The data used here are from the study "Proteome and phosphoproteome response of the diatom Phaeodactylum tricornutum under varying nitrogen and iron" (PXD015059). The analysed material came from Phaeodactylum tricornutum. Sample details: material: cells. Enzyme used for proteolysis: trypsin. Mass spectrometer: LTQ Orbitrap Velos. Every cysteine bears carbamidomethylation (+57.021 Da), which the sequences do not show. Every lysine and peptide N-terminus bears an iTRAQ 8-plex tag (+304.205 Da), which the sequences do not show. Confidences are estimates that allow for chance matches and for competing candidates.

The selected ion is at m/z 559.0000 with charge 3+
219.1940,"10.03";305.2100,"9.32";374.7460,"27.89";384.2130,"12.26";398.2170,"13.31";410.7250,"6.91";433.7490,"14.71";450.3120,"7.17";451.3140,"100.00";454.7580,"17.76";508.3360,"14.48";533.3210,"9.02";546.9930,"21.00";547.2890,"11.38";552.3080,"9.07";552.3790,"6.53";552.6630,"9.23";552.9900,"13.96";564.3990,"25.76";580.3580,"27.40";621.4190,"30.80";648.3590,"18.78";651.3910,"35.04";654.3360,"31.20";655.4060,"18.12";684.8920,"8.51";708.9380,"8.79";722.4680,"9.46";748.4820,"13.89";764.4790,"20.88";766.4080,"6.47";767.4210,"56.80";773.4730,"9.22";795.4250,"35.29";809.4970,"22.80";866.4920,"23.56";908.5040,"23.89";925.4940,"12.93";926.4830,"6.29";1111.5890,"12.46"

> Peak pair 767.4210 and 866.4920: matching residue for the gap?
The match is valine (V): gap 99.0710, residue mass 99.0684.

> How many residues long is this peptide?
It contains 10 residues.

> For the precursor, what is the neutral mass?
Evaluating 3 × (m/z − 1.00728) gives 1673.978 Da.

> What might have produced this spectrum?
1. YDAIVSTGIK, firm, 99%

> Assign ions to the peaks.
  305.2100 tag ion
  451.3140 y(1)
  552.9900 precursor-H2O 3+
  564.3990 y(2)
  621.4190 y(3)
  654.3360 b(3)
  722.4680 y(4)
  767.4210 b(4)
  809.4970 y(5)
  866.4920 b(5)
  1111.5890 b(8)

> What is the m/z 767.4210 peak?
m/z 767.4210 is due to b(4), that is, the first 4 residues (YDAI), charge 1+.

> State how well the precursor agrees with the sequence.
Theoretical m/z = 559.0011, thus error = -1.9 ppm.